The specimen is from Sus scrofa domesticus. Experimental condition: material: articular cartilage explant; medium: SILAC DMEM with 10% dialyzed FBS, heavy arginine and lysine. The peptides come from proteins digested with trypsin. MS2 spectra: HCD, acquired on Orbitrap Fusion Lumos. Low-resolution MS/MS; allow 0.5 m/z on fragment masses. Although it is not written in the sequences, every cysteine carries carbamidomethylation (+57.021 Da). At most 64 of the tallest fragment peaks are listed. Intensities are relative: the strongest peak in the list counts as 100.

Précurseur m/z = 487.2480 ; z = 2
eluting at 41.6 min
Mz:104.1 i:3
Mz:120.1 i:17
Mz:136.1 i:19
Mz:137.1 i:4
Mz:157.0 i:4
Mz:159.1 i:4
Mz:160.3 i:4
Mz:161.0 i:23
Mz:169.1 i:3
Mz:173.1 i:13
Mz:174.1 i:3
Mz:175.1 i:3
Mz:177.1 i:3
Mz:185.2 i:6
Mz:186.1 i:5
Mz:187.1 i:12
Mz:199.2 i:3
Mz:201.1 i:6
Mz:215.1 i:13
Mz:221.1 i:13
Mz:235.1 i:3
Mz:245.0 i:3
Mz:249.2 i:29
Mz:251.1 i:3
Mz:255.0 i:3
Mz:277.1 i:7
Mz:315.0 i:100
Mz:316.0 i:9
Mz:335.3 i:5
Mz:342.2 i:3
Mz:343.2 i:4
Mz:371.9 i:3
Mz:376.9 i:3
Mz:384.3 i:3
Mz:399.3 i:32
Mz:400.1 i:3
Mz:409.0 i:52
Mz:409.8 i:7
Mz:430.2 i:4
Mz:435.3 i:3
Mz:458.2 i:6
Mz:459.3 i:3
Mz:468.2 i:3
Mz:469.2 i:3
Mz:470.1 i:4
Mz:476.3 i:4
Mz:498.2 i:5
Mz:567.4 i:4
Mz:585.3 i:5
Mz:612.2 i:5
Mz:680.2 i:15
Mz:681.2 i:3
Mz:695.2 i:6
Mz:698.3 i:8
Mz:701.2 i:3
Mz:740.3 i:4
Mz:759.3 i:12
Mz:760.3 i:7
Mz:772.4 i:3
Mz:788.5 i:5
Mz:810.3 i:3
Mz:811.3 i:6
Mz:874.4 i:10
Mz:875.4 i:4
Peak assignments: 399.3 [y3], 498.2 [y4], 759.3 [y6], 874.4 [y7], 215.1 [b2], 476.3 [b4], 458.2 [b4-H2O], 187.1 [a2], 120.1 [imm(F)], 400.1 [y3 M+1], 760.3 [y6 M+1], 875.4 [y7 M+1]
Suggested sequence: VDFNVPM(ox)K(+8) (70%); or VDFNVP(ox)MK(+8) (25%)
These differ only in where the modification sits.
Neutral mass: 972.481 Da